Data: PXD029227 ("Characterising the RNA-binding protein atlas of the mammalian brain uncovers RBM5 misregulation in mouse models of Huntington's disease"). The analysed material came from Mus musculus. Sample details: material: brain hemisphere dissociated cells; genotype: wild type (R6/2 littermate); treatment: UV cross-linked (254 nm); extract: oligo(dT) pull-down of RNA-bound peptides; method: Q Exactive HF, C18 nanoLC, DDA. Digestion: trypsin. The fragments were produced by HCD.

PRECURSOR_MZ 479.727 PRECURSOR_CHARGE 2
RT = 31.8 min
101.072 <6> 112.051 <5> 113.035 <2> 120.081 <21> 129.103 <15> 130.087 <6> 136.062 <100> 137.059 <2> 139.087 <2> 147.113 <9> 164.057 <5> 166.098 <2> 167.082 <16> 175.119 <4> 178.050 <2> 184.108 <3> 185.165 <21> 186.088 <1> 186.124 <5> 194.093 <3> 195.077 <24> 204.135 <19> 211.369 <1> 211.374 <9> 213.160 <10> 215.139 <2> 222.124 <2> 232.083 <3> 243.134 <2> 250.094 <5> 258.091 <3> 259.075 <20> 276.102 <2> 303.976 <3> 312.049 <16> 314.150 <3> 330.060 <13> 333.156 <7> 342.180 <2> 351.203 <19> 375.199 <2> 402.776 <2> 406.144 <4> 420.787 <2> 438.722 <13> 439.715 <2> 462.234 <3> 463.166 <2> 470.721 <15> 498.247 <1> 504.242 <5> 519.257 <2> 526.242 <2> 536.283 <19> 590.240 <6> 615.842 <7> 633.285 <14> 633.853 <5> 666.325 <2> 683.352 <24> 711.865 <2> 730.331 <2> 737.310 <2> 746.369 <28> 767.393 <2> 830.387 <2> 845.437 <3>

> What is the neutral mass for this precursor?
The neutral mass is 957.439 Da, from (m/z − 1.00728) × 2.

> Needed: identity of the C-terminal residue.
K, that is, lysine.

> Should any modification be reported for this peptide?
Yes, it has oxidation on M2.

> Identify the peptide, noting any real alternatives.
QM(ox)FGQFGK (0.99)

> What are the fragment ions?
101.072 a(1)
120.081 imm F
129.103 y(1)-H2O
130.087 y(1)-NH3
147.113 y(1)
186.124 y(2)-H2O
204.135 y(2)
258.091 b(2)-H2O
259.075 b(2)-NH3
276.102 b(2)
333.156 internal FGQ
342.180 y(6)^2+
351.203 y(3)
406.144 b(3)-NH3
462.234 y(4)-NH3
463.166 b(4)-NH3
470.721 precursor-H2O^2+
519.257 y(5)-NH3
536.283 y(5)
590.240 b(5)-H2O
666.325 y(6)-NH3
683.352 y(6)
737.310 b(6)-H2O
830.387 y(7)

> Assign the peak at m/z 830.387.
m/z: 830.387 | Ion: y(7) | Description: the last 7 residues (MFGQFGK), charge 1+

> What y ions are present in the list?
y1, y2, y3, y5, y6 and y7.

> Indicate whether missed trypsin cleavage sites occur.
There are none.